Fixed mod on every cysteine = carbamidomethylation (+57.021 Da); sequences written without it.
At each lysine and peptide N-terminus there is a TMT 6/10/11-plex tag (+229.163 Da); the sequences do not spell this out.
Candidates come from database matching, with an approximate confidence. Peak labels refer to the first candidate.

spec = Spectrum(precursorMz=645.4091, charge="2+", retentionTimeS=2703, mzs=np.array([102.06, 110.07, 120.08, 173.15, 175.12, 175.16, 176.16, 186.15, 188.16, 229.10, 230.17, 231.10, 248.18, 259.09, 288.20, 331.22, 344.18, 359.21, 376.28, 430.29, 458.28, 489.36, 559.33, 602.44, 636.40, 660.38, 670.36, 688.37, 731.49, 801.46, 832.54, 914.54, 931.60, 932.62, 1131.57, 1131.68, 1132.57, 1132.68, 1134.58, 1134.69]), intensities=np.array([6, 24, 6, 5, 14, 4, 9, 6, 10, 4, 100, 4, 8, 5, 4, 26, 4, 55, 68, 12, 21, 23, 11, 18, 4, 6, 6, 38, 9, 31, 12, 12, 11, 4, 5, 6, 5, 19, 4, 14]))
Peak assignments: imm(E) (102.06) | whole tag (230.17) | int(TE) (231.10) | a1 (331.22) | int(TEL) (344.18) | b1 (359.21) | y1 (376.28) | a2 (430.29) | b2 (458.28) | y2 (489.36) | b3 (559.33) | y3 (602.44) | precursor-18^2+ (636.40) | a4 (660.38) | b4-18 (670.36) | b4 (688.37) | y4 (731.49) | b5 (801.46) | y5 (832.54) | b6 (914.54) | y6 (931.60)
Potential peptides: {"EVTELIK": "secure, 99%"}
PTMs: only the fixed ones; Precursor error: +2.2 ppm; Explained intensity: 75%; Bond coverage: 6 of 6; Protein: Transcription initiation factor IIA subunit 2 (Gtf2a2, Q80ZM7); Species: Mus musculus; Measured neutral mass: 1288.804 Da; Order not shown by the fragments: none

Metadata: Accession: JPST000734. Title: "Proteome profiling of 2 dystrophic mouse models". Sample source (organism): Mus musculus. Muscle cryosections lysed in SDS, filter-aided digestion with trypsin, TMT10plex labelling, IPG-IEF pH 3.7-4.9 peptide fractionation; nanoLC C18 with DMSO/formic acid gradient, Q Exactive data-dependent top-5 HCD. Sample details: strain: C57BL/6 background; material: tibialis anterior muscle; health: mixed: healthy and Duchenne muscular dystrophy models; time: 16 weeks of age; multiplexed genotypes: wild type, mdx, mdx52 (3 mice each); fraction: IEF fraction 46. Proteins were proteolysed with trypsin. Setup: Q Exactive, HCD.